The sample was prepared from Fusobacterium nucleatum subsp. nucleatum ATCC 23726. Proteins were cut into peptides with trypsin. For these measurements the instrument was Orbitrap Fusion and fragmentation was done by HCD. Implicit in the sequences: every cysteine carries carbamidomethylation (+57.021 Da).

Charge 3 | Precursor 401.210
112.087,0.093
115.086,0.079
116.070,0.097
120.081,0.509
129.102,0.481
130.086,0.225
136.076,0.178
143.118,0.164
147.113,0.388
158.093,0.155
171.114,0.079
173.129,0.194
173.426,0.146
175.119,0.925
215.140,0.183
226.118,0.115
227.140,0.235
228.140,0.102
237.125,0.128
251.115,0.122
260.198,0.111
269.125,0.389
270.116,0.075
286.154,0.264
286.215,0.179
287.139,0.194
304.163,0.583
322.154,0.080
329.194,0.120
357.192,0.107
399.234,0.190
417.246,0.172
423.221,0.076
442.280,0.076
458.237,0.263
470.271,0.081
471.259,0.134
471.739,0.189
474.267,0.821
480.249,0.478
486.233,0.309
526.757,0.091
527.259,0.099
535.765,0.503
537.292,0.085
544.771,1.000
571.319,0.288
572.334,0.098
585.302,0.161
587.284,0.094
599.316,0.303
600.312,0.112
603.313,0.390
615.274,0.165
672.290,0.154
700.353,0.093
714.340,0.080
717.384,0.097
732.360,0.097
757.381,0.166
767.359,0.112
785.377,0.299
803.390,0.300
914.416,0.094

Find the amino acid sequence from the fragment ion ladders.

With a charge of 3+, the precursor at m/z 401.210 amounts to 1200.608 Da as a neutral molecule.

Series: y; read from: C-terminus; start: water plus a proton (19.018):
y1 175.119: +156.101 = R
y2 304.163: +129.044 = E
y3 417.246: +113.083 = L/I
y4 474.267: +57.021 = G
y5 603.313: +129.046 = E
y6 732.360: +129.047 = E
y7 803.390: +71.030 = A
Delta (MH+ - last y): 398.23 = an unresolved gap

b ladder, read from the N-terminal end, beginning with a proton (1.007):
b(n) 399.234: +398.227 = an unresolved gap
b(n) 470.271: +71.037 = A
b(n) 599.316: +129.045 = E
b(n) 785.377: +186.061 = possibly W, or A + D, or E + G
From the last b ion to the whole peptide (MH+, less water): 398.23 = an unresolved gap

What the steps support is <gap 398.227>AEEGLER; they leave the rest open. L is written for L/I.

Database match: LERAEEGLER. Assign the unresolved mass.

Gap 398.227 -> LER (398.228)
Calculated mass 1200.610 Da; observed 1200.608 Da.

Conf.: secure
Assigned peaks: 544.771: y9^2, 175.119: y1, 474.267: y4, 304.163: y2, 535.765: y9-H2O^2, 480.249: y8^2, 603.313: y5, 486.233: internal ERAE, 599.316: b5, 803.390: y7, 785.377: b7, 571.319: a5, 286.154: y2-H2O, 287.139: y2-NH3, 399.234: b3, 471.739: y8-NH3^2, 215.140: a2, 417.246: y3, 757.381: a7, 143.118: internal GL-CO, 585.302: y5-H2O, 158.093: y1-NH3, 732.360: y6, 112.087: immonium R-NH3, 470.271: b4, 714.340: y6-H2O, 171.114: internal GL, 442.280: a4